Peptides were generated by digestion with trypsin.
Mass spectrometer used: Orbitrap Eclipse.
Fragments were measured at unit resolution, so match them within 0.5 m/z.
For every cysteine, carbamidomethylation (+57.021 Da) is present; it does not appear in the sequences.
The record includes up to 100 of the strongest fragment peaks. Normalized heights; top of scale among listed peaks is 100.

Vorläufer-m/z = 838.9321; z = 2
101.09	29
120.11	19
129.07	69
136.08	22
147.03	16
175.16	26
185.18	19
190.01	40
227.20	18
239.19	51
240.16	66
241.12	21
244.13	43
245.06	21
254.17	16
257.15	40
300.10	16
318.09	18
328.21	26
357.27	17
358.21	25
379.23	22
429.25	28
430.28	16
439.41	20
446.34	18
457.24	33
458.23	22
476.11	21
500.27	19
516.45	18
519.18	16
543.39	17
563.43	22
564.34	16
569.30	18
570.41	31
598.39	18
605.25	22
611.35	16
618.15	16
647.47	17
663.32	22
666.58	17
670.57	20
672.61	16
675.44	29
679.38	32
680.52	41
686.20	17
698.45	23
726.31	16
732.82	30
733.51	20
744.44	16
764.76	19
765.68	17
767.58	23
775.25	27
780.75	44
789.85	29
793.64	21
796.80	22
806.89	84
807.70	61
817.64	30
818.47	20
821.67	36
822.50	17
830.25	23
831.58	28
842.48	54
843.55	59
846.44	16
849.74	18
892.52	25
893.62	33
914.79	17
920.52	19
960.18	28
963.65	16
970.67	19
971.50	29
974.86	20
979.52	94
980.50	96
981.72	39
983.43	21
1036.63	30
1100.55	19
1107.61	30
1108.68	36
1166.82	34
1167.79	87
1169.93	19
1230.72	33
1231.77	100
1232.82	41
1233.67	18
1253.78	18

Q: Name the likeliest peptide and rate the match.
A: VLDELKHYYHGFR
Assignment confidence: 0.99

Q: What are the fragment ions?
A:
120.11 immonium F
136.08 immonium Y
175.16 y1
185.18 a2
300.10 a3
328.21 b3
379.23 y3
429.25 a4
439.41 b4-H2O
457.24 b4
516.45 y4
570.41 b5
675.44 y10²⁺
679.38 y5
680.52 b6-H2O
698.45 b6
830.25 precursor-H2O²⁺
842.48 y6
979.52 y7
980.50 b8-H2O
1107.61 y8